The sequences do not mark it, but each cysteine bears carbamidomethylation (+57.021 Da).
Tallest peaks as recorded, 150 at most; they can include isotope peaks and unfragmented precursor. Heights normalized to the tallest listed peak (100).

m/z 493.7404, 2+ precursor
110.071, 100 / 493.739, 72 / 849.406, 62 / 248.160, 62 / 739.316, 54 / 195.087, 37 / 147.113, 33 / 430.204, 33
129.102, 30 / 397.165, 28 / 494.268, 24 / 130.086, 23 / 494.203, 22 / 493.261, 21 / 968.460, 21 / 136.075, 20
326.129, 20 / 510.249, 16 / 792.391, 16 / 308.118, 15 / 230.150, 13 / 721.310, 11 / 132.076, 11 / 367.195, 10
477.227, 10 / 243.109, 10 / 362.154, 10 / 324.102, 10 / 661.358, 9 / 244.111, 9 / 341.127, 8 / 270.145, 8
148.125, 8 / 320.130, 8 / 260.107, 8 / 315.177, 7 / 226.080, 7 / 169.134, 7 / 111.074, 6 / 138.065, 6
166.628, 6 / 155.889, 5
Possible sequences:
* HGMALNDTK (confidence 0.99)
Mods: none
Chemical formula: C40H67N13O14S
Calculated monoisotopic mass: 985.4651 Da
Mass error: +1.1 ppm
Cleavages seen: 7 of 8
Precursor neutral mass: 985.466 Da
What each peak is: 147.11 y1, 248.16 y2, 477.23 y4, 661.36 y6, 792.39 y7, 849.41 y8, 195.09 b2, 326.13 b3, 397.17 b4, 510.25 b5, 739.32 b7, 129.10 y1-H2O, 130.09 y1-NH3, 230.15 y2-H2O, 308.12 b3-H2O, 721.31 b7-H2O, 493.74 parent²⁺, 260.11 GMA internal, 110.07 Imm-H, 111.07 Imm-H isotope

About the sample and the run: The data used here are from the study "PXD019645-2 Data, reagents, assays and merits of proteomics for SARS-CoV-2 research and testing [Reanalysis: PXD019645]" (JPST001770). Digestion of the proteins employed trypsin. Analysis was carried out on Orbitrap Fusion Lumos.